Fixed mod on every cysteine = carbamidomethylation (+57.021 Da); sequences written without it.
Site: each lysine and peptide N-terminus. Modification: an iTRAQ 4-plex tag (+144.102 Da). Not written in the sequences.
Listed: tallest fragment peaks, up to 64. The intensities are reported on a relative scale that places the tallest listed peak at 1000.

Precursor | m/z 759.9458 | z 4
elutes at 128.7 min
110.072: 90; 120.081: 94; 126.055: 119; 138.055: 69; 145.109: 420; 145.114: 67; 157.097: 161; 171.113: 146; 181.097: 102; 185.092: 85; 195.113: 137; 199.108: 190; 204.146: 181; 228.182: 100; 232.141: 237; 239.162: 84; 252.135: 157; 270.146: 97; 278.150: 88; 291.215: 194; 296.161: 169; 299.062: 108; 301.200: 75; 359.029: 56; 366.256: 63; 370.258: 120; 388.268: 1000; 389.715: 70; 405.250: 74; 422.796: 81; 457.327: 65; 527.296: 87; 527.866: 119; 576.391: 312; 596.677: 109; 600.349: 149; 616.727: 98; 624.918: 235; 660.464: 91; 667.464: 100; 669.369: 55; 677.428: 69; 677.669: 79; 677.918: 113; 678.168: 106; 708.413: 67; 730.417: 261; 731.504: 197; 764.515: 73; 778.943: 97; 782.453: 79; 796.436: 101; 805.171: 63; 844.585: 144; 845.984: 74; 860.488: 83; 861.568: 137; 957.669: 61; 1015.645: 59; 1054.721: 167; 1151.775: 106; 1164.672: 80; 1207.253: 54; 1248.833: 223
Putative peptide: SPPTPTALLS(ph)PTKEPPPLLAKPK 80%; alternatively SPPTPTALLSPT(ph)KEPPPLLAKPK 10%; alternatively SPPTPT(ph)ALLSPTKEPPPLLAKPK 10%
Protein match: Palladin (Palld, Q9ET54); Position in protein: 639-661; Organism: Mus musculus; Neutral mass: 3035.754 Da
Peaks accounted for (top candidate): y1 (291.22), y2 (388.27), y3 (660.46), y4 (731.50), y4 2+ (366.26), y5 (844.59), y5 2+ (422.80), y6 (957.67), y7 (1054.72), y7 2+ (527.87), y8 (1151.78), y8 2+ (576.39), y9 (1248.83), y9 2+ (624.92), y13 3+ (616.73), b1 (232.14), b4 (527.30), b7 (796.44), y2-H2O (370.26), y15-H3PO4 2+ (1015.65), b14-H3PO4 2+ (845.98), a1 (204.15), a2 (301.20), internal PT-CO (171.11), internal PT-H2O (181.10), internal PP (195.11), internal PT (199.11), internal PTA-H2O (252.14), internal PTA (270.15), internal PPT-H2O (278.15), internal PPT (296.16), internal PPPL (405.25), internal LAK (457.33), internal PTKE (600.35), internal PLLAK (667.46), internal PPLLAK (764.52), whole tag (145.11)

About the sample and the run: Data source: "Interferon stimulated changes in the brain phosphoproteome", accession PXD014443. The sample is from Mus musculus. Sample conditions: material: primary astrocytes; extract: singly phosphorylated peptides; fraction: 2. Digestion enzyme: trypsin. Source instrument: Q Exactive.